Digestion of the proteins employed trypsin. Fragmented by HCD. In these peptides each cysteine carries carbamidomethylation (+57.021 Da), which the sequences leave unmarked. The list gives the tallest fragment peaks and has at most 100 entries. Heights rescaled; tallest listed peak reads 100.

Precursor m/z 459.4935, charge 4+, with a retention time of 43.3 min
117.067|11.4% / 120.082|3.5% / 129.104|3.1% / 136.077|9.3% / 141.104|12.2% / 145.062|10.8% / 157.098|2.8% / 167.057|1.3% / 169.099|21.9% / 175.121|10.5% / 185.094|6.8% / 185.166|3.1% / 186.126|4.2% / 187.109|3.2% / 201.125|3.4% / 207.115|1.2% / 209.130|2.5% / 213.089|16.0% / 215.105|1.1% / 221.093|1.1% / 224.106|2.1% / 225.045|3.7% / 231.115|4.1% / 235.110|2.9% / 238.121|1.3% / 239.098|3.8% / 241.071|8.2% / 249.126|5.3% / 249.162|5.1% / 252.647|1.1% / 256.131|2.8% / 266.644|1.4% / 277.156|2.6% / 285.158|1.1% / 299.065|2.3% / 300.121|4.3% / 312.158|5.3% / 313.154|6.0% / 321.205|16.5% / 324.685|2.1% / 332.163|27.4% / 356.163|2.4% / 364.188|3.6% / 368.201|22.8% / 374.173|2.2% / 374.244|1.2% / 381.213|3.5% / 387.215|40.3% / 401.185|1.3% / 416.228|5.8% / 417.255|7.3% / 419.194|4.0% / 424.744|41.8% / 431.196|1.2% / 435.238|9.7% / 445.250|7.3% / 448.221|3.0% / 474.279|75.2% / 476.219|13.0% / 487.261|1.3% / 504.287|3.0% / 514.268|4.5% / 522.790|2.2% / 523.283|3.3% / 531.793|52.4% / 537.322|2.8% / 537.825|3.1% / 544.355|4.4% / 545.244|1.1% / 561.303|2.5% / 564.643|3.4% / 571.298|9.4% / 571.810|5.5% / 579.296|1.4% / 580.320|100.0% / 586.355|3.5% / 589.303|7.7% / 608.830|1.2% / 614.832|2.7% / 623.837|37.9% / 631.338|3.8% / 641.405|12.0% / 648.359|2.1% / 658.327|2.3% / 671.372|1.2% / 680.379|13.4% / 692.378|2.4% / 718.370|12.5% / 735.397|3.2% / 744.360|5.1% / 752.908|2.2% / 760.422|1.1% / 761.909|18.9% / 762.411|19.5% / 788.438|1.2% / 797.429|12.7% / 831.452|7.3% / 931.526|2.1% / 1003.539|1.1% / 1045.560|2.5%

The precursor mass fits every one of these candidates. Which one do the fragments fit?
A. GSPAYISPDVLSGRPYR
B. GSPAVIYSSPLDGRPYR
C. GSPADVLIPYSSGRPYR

GSPAYISPDVLSGRPYR, candidate A.

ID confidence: near certain, 99%
Identified fragments: 175.121 (y1) | 435.238 (y3) | 648.359 (y5) | 324.685 (y5 2+) | 735.397 (y6) | 368.201 (y6 2+) | 424.744 (y7 2+) | 474.279 (y8 2+) | 531.793 (y9 2+) | 580.320 (y10 2+) | 387.215 (y10 3+) | 623.837 (y11 2+) | 416.228 (y11 3+) | 680.379 (y12 2+) | 761.909 (y13 2+) | 797.429 (y14 2+) | 145.062 (b2) | 313.154 (b4) | 476.219 (b5) | 589.303 (b6) | 631.338 (y5-NH3) | 718.370 (y6-NH3) | 831.452 (y7-NH3) | 1045.560 (y9-NH3) | 522.790 (y9-H2O 2+) | 523.283 (y9-NH3 2+) | 571.810 (y10-NH3 2+) | 614.832 (y11-H2O 2+) | 671.372 (y12-H2O 2+) | 752.908 (y13-H2O 2+) | 224.106 (b3-H2O) | 571.298 (b6-H2O) | 658.327 (b7-H2O) | 117.067 (a2) | 285.158 (a4) | 448.221 (a5) | 141.104 (internal-PA-CO) | 157.098 (internal-SP-CO) | 169.099 (internal-PA) | 185.094 (internal-SP) | 187.109 (internal-DV-CO) | 201.125 (internal-IS) | 207.115 (internal-AY-CO) | 213.089 (internal-PD) | 215.105 (internal-DV) | 235.110 (internal-AY) | 238.121 (internal-SPA-H2O) | 249.162 (internal-YI-CO) | 256.131 (internal-SPA) | 277.156 (internal-YI) | 300.121 (internal-SPD) | 312.158 (internal-PDV) | 332.163 (internal-PAY) | 364.188 (internal-YIS) | 419.194 (internal-SPAY) | 445.250 (internal-PAYI) | 136.077 (Imm-Y) | 762.411 (y13 2+ isotope)